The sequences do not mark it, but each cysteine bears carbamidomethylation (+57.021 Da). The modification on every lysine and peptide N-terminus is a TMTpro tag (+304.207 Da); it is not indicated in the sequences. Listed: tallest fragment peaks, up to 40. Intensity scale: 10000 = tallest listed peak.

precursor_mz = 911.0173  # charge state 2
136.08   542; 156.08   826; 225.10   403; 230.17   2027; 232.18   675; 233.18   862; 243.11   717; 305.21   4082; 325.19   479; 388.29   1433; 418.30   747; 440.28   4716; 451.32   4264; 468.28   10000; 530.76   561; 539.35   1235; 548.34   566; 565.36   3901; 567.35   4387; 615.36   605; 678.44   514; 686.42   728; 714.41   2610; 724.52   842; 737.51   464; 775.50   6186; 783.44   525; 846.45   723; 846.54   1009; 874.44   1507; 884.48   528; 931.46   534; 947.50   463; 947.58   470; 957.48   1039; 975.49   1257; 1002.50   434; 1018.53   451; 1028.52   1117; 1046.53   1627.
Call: YVFCTAPINK
Probability correct: 99%
Modified residues: only the fixed ones
Monoisotopic mass: 1820.0152 Da
Backbone bonds with an ion: 9 of 9
Protein: ATP-dependent RNA helicase SUPV3L1, mitochondrial (Supv3l1, Q5EBA1)
Protein positions: 572-581
Order not fixed by the main ion series: none
Matched peaks:
  468.28 b1
  775.50 y4
  440.28 a1
  567.35 b2
  451.32 y1
  305.21 tag ion
  565.36 y2
  714.41 b3
  1046.53 b6
  874.44 b4
  975.49 b5
  539.35 a2
  1028.52 b6-18
  957.48 b5-18
  846.54 y5
  686.42 a3
  846.45 a4
  548.34 y2-17
  136.08 imm Y
  678.44 y3
  325.19 internal PIN
  947.58 y6
  947.50 a5
  1018.53 a6

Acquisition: Species of origin: Rattus norvegicus. Protease for the digest: trypsin. The instrument was Orbitrap Fusion, and the fragmentation method was HCD.